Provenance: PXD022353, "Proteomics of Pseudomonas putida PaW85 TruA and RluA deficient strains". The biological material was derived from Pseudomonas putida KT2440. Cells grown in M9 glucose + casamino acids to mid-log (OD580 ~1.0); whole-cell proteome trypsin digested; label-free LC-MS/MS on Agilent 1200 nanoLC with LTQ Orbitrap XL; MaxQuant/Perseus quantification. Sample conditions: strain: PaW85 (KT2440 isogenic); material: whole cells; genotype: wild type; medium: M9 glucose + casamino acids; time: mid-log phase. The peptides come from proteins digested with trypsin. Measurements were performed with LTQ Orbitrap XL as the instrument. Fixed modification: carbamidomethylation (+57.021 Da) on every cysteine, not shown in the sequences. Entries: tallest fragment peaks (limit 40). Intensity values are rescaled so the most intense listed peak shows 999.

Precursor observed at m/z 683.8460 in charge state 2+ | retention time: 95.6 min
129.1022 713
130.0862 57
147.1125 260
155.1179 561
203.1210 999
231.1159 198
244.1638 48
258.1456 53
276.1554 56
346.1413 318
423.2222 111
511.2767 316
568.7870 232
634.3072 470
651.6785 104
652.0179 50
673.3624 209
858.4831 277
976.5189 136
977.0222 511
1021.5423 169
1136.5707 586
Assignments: 129.1022 is y1-H2O | 130.0862 is y1-NH3 | 147.1125 is y1 | 203.1210 is a2 | 231.1159 is b2 | 258.1456 is y2-H2O | 276.1554 is y2 | 346.1413 is b3 | 423.2222 is y3 | 511.2767 is y8++ | 568.7870 is y9++ | 634.3072 is y10++ | 673.3624 is y5 | 858.4831 is y7 | 1021.5423 is y8 | 1136.5707 is y9
Proposed sequence: VMDYGKHLFEK, probability 99%
Molecular formula: C63H95N15O17S
Precursor mass error: +1.7 ppm
Cleavages seen: 8 of 10
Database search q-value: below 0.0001
Source protein: Translation initiation factor IF-3 (infC, Q88K26)
Location: 71-81
Observed mass: 1365.677 Da
Order not shown by the fragments: G5-K6, H7-L8